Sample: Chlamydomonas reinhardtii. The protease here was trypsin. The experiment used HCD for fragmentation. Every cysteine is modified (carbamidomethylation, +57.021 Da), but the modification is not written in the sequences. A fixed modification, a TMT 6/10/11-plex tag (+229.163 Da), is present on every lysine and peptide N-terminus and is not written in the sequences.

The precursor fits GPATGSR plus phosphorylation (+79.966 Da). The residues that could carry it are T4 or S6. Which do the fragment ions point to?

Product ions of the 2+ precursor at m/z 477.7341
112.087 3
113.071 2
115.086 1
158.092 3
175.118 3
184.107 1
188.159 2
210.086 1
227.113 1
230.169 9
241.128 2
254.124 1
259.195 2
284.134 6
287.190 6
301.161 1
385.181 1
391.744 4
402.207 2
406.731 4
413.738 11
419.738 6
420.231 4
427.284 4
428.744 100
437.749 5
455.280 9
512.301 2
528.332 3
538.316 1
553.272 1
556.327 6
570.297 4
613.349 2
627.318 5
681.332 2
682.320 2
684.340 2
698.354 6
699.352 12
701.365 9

Ion(s) b4 at 556.327 and b5 at 613.349: match for S6, no match for T4. Modification site S6, peptide GPATGS(ph)R.

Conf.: 0.98
Peak assignments: 175.118 y1; 287.190 b1; 455.280 b3; 556.327 b4; 613.349 b5; 158.092 y1-NH3; 301.161 y3-H3PO4; 402.207 y4-H3PO4; 570.297 y6-H3PO4; 538.316 b4-H2O; 259.195 a1; 427.284 a3; 528.332 a4; 428.744 parent-H3PO4 2+; 112.087 imm. R-NH3; 230.169 intact tag